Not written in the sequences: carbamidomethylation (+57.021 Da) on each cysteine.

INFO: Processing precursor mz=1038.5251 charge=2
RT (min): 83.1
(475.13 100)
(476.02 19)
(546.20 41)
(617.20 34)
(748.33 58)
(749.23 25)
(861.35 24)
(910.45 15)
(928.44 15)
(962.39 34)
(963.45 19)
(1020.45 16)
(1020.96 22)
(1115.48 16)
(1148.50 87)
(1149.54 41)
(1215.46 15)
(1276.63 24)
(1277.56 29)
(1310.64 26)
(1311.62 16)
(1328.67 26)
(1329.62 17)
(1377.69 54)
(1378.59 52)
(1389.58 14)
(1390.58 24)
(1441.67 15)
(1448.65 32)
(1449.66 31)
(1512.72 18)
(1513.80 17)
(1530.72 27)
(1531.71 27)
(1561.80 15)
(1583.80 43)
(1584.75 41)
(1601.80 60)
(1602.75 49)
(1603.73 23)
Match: LSGQELATQWTIMAAPGSSK
P(correct): 0.99
Could also be: none
Precursor error: -0.0 ppm; Share of listed intensity explained: 87%; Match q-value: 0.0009; Precursor neutral mass: 2075.036 Da; Peptide ends: one end was not made by the enzyme; Order not fixed by the main ion series: L1-E5, P16-K20
Identified fragments:
(475.13 100) y_5
(476.02 19) y_5 isotope
(546.20 41) y_6
(617.20 34) y_7
(748.33 58) y_8
(749.23 25) y_8 isotope
(861.35 24) y_9
(910.45 15) b_9-H2O
(928.44 15) b_9
(962.39 34) y_10
(963.45 19) y_10 isotope
(1020.45 16) ?
(1020.96 22) ?
(1115.48 16) ?
(1148.50 87) y_11
(1149.54 41) y_11 isotope
(1215.46 15) b_11
(1276.63 24) y_12
(1277.56 29) ?
(1310.64 26) b_12-H2O
(1311.62 16) ?
(1328.67 26) b_12
(1329.62 17) b_12 isotope
(1377.69 54) y_13
(1378.59 52) y_13 isotope
(1389.58 14) ?
(1390.58 24) ?
(1441.67 15) b_13-H2O
(1448.65 32) y_14
(1449.66 31) y_14 isotope
(1512.72 18) b_14-H2O
(1513.80 17) b_14-H2O isotope
(1530.72 27) b_14
(1531.71 27) b_14 isotope
(1561.80 15) y_15
(1583.80 43) b_15-H2O
(1584.75 41) b_15-H2O isotope
(1601.80 60) b_15
(1602.75 49) b_15 isotope
(1603.73 23) ?

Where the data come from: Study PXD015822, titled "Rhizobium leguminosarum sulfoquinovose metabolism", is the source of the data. The origin of the sample is Rhizobium cf. leguminosarum. Sample conditions: material: whole cell lysate; treatment: sulfoquinovose. Proteins were subjected to digestion with trypsin. Spectra were acquired by CID fragmentation; the instrument was LTQ Orbitrap Elite. Low-resolution MS/MS; allow 0.5 m/z on fragment masses.